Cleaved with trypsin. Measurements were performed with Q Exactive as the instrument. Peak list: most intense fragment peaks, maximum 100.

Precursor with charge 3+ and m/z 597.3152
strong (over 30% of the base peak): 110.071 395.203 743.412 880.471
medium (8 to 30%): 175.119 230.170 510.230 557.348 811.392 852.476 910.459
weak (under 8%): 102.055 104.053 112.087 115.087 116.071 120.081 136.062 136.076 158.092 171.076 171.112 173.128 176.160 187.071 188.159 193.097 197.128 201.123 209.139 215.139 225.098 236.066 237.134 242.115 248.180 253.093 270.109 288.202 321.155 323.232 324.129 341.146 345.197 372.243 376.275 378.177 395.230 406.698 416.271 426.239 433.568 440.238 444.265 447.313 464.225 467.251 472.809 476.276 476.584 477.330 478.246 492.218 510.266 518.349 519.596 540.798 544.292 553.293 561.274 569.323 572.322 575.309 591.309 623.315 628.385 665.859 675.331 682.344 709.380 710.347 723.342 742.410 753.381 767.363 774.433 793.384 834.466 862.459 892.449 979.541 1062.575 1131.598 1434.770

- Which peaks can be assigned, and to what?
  [(110.071, "immonium H"), (112.087, "immonium R-NH3"), (136.076, "immonium Y"), (158.092, "y1-NH3"), (173.128, "internal VT-CO"), (175.119, "y1"), (187.071, "internal AD"), (201.123, "internal VT"), (209.139, "internal HV-CO"), (225.098, "internal DH-CO"), (230.170, "tag ion"), (237.134, "internal HV"), (253.093, "internal DH"), (321.155, "y2-NH3"), (324.129, "internal ADH"), (345.197, "b1"), (378.177, "y3-NH3"), (395.203, "y3"), (416.271, "a2"), (444.265, "b2"), (492.218, "y4-H2O"), (510.230, "y4"), (540.798, "b8++"), (557.348, "b3"), (575.309, "b9-H2O++"), (591.309, "prec-H2O+++"), (623.315, "y5"), (628.385, "b4"), (710.347, "y6"), (743.412, "b5"), (793.384, "y7-H2O"), (811.392, "y7"), (852.476, "a6"), (862.459, "b6-H2O"), (880.471, "b6"), (892.449, "y8-H2O"), (910.459, "y8"), (979.541, "b7"), (1062.575, "b8-H2O")]

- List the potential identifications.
  [TMT6plex]-DVLADHVTSLN[Deamidated]GYR
Probability correct: 99%

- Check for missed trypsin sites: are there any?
  The peptide contains none.

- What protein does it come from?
  E3 ubiquitin protein ligase (NEMVEDRAFT_v1g247601, A7SV65), residues 140 to 153.